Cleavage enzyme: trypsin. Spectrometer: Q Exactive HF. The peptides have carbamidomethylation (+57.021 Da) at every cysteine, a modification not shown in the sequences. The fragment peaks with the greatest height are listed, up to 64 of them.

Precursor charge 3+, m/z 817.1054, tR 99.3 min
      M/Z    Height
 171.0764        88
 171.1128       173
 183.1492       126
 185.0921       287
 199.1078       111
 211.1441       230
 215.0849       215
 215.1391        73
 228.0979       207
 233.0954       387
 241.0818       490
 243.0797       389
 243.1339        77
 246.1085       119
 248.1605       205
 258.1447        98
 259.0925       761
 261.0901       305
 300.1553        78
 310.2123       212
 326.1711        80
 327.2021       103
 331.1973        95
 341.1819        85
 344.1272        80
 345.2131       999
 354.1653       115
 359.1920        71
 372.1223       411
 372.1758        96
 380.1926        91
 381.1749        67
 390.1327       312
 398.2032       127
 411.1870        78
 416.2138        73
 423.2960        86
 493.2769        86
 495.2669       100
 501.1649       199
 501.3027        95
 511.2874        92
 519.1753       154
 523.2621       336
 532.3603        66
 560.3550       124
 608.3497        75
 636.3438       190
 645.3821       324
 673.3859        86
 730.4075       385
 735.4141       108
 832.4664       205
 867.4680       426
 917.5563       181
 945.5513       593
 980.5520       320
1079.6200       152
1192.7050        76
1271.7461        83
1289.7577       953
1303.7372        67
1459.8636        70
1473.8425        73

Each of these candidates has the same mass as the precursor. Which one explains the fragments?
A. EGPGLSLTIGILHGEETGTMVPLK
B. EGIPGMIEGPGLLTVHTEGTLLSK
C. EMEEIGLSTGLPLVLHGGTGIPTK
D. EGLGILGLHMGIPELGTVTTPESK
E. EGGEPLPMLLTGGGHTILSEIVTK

C
Matching the b and y ions to the spectrum gives 1 for A, 2 for B, 14 for C, 2 for D and 1 for E.

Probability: 99%
Interpreted peaks: 171.1128 IG internal, 183.1492 LP-CO internal, 199.1078 PT internal, 211.1441 LP internal, 215.1391 EI-CO internal, 228.0979 STG-H2O internal, 233.0954 a2, 241.0818 EE-H2O internal, 243.0797 b2-H2O, 243.1339 EI internal, 246.1085 STG internal, 248.1605 y2, 258.1447 GLS internal, 259.0925 EE internal, 261.0901 b2, 300.1553 EIG internal, 310.2123 PLV internal, 327.2021 y3-H2O, 345.2131 y3, 354.1653 EEI-H2O internal, 359.1920 GLST internal, 372.1223 b3-H2O, 372.1758 EEI internal, 390.1327 b3, 423.2960 LPLV internal, 501.1649 b4-H2O, 519.1753 b4, 560.3550 PLVLH internal, 645.3821 y13(2+), 673.3859 y7, 730.4075 y8, 867.4680 y9, 980.5520 y10, 1079.6200 y11, 1192.7050 y12, 1271.7461 y13-H2O, 1289.7577 y13, 1459.8636 y15